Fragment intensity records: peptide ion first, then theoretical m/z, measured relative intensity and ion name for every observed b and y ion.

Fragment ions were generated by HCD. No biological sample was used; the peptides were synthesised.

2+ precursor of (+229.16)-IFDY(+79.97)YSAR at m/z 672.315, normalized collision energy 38
175.119 100 y1
246.156 30 y2
333.188 14 y3
343.254 67 b1
490.323 17 b2
496.251 7 y4
605.350 95 b3
739.281 53 y5
848.379 34 b4
854.308 8 y6
1001.376 29 y7
1011.443 12 b5
1098.475 6 b6

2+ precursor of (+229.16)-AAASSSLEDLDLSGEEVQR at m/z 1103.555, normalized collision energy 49
175.119 46 y1
301.207 100 b1
303.178 8 y2
372.244 75 b2
402.246 13 y3
443.282 40 b3
530.314 25 b4
531.289 11 y4
617.346 18 b5
704.378 22 b6
717.353 3 y6
804.385 2 y7
817.462 4 b7
917.469 9 y8
946.504 4 b8
1061.531 10 b9
1289.642 2 b11

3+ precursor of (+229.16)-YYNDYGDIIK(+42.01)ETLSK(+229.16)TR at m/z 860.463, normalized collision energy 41
175.119 23 y1
276.167 7 y2
360.732 5 y4++
393.234 54 b1
467.798 14 y6++
532.319 8 y7++
556.297 23 b2
617.372 20 y8++
670.340 17 b3
673.914 13 y9++
720.457 14 y4
730.456 14 y10++
785.367 93 b4
833.541 11 y5
898.012 9 y13++
934.588 22 y6
948.430 9 b5
1005.452 5 b6
1063.631 24 y7
1120.479 100 b7
1233.736 23 y8
1346.820 12 y9
1574.932 4 y11

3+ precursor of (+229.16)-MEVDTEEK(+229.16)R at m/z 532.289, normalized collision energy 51
175.119 100 y1
266.692 21 y2++
331.213 6 y3++
361.211 44 b1
446.258 12 y5++
490.253 97 b2
532.377 5 y2
553.306 6 y7++
589.322 18 b3
661.419 3 y3
704.349 51 b4
805.396 6 b5
891.510 4 y5
934.439 3 b6

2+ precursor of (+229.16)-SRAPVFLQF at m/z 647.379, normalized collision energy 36
166.086 15 y1
294.145 13 y2
317.202 3 b1
321.200 3 b4++
370.734 21 b5++
407.229 3 y3
444.269 97 b6++
473.303 10 b2
500.811 78 b7++
544.340 7 b3
564.840 100 b8++
740.462 28 b5
750.419 3 y6
887.530 78 b6
977.557 3 y8
1000.614 50 b7
1128.673 8 b8

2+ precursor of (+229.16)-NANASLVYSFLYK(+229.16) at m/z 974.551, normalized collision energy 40
344.213 77 b1
376.276 67 y1
415.250 43 b2
529.293 73 b3
539.339 53 y2
600.330 51 b4
652.423 23 y3
687.362 100 b5
799.492 15 y4
800.446 70 b6
886.524 17 y5
899.515 43 b7
1049.587 14 y6
1062.578 12 b8
1148.655 6 y7
1149.610 9 b9
1261.739 2 y8
1296.679 2 b10
1348.771 2 y9
1409.763 1 b11
1419.808 1 y10

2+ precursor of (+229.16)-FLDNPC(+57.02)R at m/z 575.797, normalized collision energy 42
175.119 65 y1
335.150 5 y2
377.239 49 b1
432.202 29 y3
490.323 21 b2
546.245 100 y4
605.350 81 b3
661.272 6 y5
719.393 40 b4
774.356 8 y6
816.445 2 b5